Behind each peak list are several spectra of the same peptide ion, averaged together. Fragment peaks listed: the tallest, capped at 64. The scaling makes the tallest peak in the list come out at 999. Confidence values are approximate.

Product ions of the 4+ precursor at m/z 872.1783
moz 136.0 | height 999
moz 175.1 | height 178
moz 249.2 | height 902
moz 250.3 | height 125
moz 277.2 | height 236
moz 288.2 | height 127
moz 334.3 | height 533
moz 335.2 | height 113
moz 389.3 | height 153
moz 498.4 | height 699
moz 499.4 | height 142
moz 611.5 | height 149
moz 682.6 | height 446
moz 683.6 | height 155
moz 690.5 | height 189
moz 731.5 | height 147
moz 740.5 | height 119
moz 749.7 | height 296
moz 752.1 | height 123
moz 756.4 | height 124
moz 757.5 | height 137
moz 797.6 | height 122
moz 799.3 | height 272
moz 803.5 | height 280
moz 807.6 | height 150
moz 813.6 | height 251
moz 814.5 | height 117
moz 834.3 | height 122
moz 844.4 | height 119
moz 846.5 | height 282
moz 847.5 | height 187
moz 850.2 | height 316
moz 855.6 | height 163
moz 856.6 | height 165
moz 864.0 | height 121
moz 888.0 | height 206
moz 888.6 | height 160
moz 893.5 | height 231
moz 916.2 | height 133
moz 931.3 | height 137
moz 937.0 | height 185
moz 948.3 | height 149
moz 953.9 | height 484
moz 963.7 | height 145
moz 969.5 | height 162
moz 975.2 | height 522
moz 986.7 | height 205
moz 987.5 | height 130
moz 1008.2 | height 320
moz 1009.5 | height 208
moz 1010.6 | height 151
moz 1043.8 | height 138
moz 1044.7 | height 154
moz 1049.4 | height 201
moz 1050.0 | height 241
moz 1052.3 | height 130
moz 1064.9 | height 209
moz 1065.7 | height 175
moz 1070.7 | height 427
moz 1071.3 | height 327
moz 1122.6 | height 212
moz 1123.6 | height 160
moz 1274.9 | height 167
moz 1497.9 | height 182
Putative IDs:
- YLGMVNM[Oxidation]IGTHFEENHVATGFGNHMAIPILR - 0.65
- YLGM[Oxidation]VNMIGTHFEENHVATGFGNHMAIPILR - 0.35
Too few site-determining ions to place the modification firmly.
Annotation (first sequence):
m/z 136.0: imm(Y)
m/z 175.1: y1
m/z 249.2: a2
m/z 277.2: b2
m/z 288.2: y2
m/z 334.3: b3
m/z 498.4: y4
m/z 499.4: y4 M+1
m/z 611.5: y5
m/z 682.6: y6
m/z 683.6: y6 M+1
m/z 749.7: y14^2+
m/z 752.1: y20^3+
m/z 797.6: y21^3+
m/z 799.3: y15^2+
m/z 813.6: y7
m/z 814.5: y7 M+1
m/z 850.2: y23^3+
m/z 888.0: y24^3+
m/z 975.2: y26^3+
m/z 1008.2: y27^3+
m/z 1044.7: y19-H2O^2+
m/z 1070.7: y29^3+
m/z 1274.9: y23^2+
m/z 1497.9: y14

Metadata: The sample under study is from Zea mays. Fragmentation was carried out by HCD. Fragment tolerance: 0.5 m/z.